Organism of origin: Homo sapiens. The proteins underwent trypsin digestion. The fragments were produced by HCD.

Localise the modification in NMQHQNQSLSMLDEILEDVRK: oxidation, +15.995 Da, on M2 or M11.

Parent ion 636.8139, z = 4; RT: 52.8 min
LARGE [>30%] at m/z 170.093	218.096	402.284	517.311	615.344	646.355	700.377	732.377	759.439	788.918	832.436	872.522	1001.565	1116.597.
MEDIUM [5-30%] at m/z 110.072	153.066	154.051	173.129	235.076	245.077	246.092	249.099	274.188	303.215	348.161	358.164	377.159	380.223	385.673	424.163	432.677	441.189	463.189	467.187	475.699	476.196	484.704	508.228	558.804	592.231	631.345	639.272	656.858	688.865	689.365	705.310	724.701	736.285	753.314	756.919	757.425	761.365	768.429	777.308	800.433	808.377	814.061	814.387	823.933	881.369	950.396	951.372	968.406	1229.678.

The modification is placed on M11, which gives NMQHQNQSLSM(ox)LDEILEDVRK. Evidence: y12++ at 732.377, y13++ at 788.918 and y14++ at 832.436. Fits M11. Does not fit M2.

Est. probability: 0.99
Labelled peaks: y6 = 759.439, y12++ = 732.377, y3 = 402.284, y5 = 646.355, y12-CH4SO++ = 700.377, y9 = 1116.597, a2 = 218.096, y7 = 872.522, y14++ = 832.436, y13++ = 788.918, y8 = 1001.565, y4 = 517.311, y10++ = 615.344, y10 = 1229.678, b8-NH3++ = 476.196, int SM(ox) = 235.076, b6 = 753.314, b7++ = 441.189, y14-CH4SO++ = 800.433, y11++ isotope = 689.365, b8++ = 484.704, y11++ = 688.865, b5 = 639.272, b8-H2O = 950.396, b6++ = 377.159, int SM(ox)LD = 463.189, b8-H2O++ = 475.699, y6++ = 380.223, b2 = 246.092, y13-CH4SO++ isotope = 757.425, int LDE = 358.164, int LSM(ox) = 348.161, y9++ = 558.804, y2 = 303.215, y13-CH4SO++ = 756.919, b8-NH3 = 951.372, b8 = 968.406, b6-NH3 = 736.285, y11-CH4SO++ = 656.858, b7-NH3++ = 432.677, H immonium = 110.072, int DE = 245.077, int QHQN = 508.228, b7 = 881.369